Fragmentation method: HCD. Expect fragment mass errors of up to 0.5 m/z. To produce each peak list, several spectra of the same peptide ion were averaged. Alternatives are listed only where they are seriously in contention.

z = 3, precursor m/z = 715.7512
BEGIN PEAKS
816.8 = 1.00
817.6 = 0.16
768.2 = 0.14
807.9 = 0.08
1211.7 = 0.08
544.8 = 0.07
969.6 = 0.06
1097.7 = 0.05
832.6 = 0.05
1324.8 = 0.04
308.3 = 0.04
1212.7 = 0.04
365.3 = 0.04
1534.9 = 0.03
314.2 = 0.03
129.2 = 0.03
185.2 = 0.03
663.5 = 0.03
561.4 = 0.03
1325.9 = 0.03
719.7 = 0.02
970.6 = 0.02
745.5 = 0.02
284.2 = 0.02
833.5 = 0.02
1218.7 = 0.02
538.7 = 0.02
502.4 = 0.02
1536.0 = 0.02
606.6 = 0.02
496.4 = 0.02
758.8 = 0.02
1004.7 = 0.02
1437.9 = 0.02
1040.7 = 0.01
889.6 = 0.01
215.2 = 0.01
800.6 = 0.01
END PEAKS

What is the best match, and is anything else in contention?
{"TVLSLPPIINGAHSAITLATR": 0.99}

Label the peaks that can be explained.
b3+	314.2
y5+	561.4
y14++	719.7
y7+	745.5
y15++	768.2
y16++	816.8
y8+	832.6
y8+ iso1	833.5
y9+	969.6
y9+ iso1	970.6
y10+	1040.7
y11+	1097.7
y12+	1211.7
y12+ iso1	1212.7
y13+	1324.8
y13+ iso1	1325.9
y14+	1437.9
y15+	1534.9
y15+ iso1	1536.0

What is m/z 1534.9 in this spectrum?
The peak at m/z 1534.9 comes from y15+, that is, the last 15 residues (PIINGAHSAITLATR), charge 1+.

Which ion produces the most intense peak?
The signal at m/z 816.8 corresponds to y16++, namely the last 16 residues (PPIINGAHSAITLATR), charge 2+.

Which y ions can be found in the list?
y5, y7, y8, y9, y10, y11, y12, y13, y14, y15 and y16.

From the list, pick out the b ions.
b3.